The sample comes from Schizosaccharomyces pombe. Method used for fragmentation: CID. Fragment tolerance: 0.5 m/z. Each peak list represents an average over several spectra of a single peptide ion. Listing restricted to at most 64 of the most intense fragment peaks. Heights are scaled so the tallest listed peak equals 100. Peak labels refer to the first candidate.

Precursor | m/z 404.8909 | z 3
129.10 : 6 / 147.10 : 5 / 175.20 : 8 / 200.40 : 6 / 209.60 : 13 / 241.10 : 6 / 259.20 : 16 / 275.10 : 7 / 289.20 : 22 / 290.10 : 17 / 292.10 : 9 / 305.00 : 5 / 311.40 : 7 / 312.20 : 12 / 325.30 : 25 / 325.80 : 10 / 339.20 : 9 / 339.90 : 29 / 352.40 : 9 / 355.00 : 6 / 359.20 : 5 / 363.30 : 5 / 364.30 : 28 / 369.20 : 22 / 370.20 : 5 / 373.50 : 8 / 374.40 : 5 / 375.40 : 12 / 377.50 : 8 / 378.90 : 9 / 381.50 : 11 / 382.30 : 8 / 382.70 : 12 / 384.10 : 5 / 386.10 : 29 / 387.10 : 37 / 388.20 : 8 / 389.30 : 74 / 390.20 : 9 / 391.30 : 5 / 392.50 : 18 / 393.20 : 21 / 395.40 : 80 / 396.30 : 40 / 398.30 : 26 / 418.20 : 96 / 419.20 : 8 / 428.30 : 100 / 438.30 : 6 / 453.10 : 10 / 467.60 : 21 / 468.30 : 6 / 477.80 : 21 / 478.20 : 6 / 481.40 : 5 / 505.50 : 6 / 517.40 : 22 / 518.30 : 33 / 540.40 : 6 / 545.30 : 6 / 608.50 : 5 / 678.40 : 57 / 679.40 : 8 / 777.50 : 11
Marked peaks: 175.20 is y1, 418.20 is y3, 209.60 is y3++, 517.40 is y4, 364.30 is y6++, 428.30 is y7++, 477.80 is y8++, 259.20 is b2, 292.10 is b5++, 398.30 is b7++, 241.10 is b2-H2O, 468.30 is b4-H2O, 339.90 is b6-H2O++, 777.50 is b7-H2O, 389.30 is b7-H2O++, 419.20 is y3 iso1
Likeliest peptide: EEVKPIVQDR
Reliability: 99%
Other contenders: n/a
Chemical formula: C52H89N15O18; Calculated monoisotopic mass: 1211.6510 Da; Explained intensity: 41%; Backbone bonds with an ion: 7 of 9; Source protein: Probable pyruvate dehydrogenase protein X component, mitochondrial (SPCC1259.09c, O94709); Position in protein: 138-147; Order not shown by the fragments: Q8-D9